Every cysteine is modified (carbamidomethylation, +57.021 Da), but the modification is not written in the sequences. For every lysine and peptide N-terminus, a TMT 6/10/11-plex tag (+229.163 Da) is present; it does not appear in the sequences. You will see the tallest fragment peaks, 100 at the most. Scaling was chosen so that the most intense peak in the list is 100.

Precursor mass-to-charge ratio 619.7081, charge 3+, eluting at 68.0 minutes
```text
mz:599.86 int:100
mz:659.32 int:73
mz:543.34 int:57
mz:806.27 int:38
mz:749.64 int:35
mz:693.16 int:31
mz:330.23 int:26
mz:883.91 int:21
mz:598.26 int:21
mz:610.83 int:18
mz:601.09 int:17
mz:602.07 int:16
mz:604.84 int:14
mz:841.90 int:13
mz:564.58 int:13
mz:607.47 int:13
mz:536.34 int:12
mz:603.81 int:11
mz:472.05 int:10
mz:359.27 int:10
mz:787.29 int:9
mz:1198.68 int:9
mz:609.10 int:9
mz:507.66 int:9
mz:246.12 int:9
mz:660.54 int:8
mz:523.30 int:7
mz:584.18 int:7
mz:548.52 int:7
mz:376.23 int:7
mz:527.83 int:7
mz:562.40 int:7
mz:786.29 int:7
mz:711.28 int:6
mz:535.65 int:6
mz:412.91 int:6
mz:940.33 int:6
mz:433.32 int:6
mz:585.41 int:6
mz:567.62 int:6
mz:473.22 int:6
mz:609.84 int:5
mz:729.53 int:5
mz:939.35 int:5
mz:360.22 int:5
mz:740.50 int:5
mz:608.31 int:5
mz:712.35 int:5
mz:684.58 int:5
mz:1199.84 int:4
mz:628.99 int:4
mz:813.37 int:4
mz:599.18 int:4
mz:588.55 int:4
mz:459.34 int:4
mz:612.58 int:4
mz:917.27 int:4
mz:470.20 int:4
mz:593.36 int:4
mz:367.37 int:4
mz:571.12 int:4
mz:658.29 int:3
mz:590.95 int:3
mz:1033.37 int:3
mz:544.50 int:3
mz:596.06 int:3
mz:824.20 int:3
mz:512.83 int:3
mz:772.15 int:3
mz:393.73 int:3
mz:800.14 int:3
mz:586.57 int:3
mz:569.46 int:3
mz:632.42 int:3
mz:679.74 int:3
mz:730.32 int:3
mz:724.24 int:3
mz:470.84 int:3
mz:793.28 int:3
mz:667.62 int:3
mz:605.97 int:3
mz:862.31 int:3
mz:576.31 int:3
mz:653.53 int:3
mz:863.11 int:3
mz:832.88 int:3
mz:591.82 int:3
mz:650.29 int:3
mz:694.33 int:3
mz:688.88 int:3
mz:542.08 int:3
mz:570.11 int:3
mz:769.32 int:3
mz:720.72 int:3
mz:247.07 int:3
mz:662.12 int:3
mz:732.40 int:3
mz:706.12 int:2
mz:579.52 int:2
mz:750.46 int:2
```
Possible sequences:
  TQSLLLEAIPEGK: weak, 50%
  LQLQEDELAVLK: very weak, 15%
More than one peptide fits the precursor and some of the fragments.
Observed mass: 1856.102 Da
Annotation, taking the likeliest candidate: y9(2+) or b9(2+) 599.86, y4 or b4 659.32, y8(2+) or b8(2+) 543.34, y4(2+) or b4(2+) 330.23, y1-17 359.27, y9 or b9 1198.68, b7(2+) 507.66, y1 376.23, y3 562.40, y2 433.32, b2 459.34

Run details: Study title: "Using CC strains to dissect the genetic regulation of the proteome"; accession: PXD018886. Sample: Mus musculus. Liver proteomes from male and female mice of 58 Collaborative Cross inbred strains were profiled to study genetic and sex regulation of protein abundance and map protein QTLs. Samples were multiplexed in twelve TMT11plex sets with a pooled reference channel, each fractionated before LC-MS/MS. Proteins were subjected to digestion with trypsin. Instrument: Orbitrap Fusion Lumos, CID. MS2 resolution: low (0.5 m/z tolerance).